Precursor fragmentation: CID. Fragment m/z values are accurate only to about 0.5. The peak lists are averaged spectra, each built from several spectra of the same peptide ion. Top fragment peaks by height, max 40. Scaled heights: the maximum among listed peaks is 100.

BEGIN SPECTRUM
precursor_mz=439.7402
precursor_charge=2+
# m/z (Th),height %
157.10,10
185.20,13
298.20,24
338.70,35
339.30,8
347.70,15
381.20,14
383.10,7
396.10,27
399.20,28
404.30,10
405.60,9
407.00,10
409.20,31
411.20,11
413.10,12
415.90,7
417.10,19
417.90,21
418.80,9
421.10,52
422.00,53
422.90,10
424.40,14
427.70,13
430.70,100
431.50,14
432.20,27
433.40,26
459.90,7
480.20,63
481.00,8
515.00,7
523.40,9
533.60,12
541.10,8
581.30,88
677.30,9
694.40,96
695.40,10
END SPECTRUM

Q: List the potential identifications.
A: SPLTAAYR
Estimated probability: 99%

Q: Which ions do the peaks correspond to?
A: a2 or y1-18 (157.10), b2 (185.20), b3 (298.20), y6^2 (347.70), b4-18 (381.20), b4 (399.20), y3 (409.20), prec-18^2 (430.70), y4 (480.20), y5 (581.30), y6 (694.40), y6 13C (695.40)

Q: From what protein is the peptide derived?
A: Mitochondrial carrier protein rim2 (rim2, Q9P6L7), residues 80 to 87.

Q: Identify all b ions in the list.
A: b2, b3 and b4.

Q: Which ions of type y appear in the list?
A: y3, y4, y5 and y6.